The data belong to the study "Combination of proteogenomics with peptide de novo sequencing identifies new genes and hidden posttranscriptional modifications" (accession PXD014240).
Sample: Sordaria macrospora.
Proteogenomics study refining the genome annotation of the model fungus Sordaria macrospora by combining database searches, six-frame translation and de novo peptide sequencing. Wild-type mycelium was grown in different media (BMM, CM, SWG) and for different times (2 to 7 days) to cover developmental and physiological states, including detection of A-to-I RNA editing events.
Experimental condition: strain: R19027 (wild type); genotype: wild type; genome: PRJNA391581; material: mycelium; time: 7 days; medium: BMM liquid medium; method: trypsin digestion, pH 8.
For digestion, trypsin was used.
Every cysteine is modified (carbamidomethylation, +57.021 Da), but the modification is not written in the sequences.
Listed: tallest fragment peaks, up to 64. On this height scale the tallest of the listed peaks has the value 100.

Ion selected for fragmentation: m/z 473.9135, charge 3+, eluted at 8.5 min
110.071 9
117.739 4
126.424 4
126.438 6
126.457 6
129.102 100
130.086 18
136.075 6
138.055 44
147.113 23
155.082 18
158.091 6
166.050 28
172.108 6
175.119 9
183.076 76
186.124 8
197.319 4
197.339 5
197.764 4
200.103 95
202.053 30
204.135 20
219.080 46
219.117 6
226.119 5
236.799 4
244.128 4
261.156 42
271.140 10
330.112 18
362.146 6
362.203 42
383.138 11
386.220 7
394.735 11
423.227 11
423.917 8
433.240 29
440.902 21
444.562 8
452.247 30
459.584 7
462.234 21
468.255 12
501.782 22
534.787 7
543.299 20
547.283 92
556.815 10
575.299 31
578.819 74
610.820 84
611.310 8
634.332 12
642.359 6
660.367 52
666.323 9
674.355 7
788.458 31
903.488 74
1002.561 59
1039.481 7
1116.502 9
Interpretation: AQAM[+15.9949]VDKINATGGK
Conf.: confident, 99%
PTMs: oxidation on M4
Formula: C58H102N18O21S
Calculated monoisotopic mass: 1418.7188 Da
Cleavages seen: 12 of 13
Source protein: 3-oxoacyl-[acyl-carrier-protein] reductase (SMACR_08576, A0A8S8ZXY4)
Residues: 58-71
Fragment assignments: 129.102 (y1-H2O) | 130.086 (y1-NH3) | 147.113 (y1) | 172.108 (a2) | 183.076 (b2-NH3) | 186.124 (y2-H2O) | 200.103 (b2) | 204.135 (y2) | 219.080 (internal AM[+15.9949]) | 244.128 (y3-NH3) | 261.156 (y3) | 271.140 (b3) | 362.203 (y4) | 386.220 (y8-NH3²⁺) | 394.735 (y8²⁺) | 433.240 (y5) | 452.247 (y9²⁺) | 501.782 (y10²⁺) | 543.299 (y11-CH4SO²⁺) | 547.283 (y6) | 575.299 (y11²⁺) | 578.819 (y12-CH4SO²⁺) | 610.820 (y12²⁺) | 642.359 (y7-H2O) | 660.367 (y7) | 788.458 (y8) | 903.488 (y9) | 1002.561 (y10)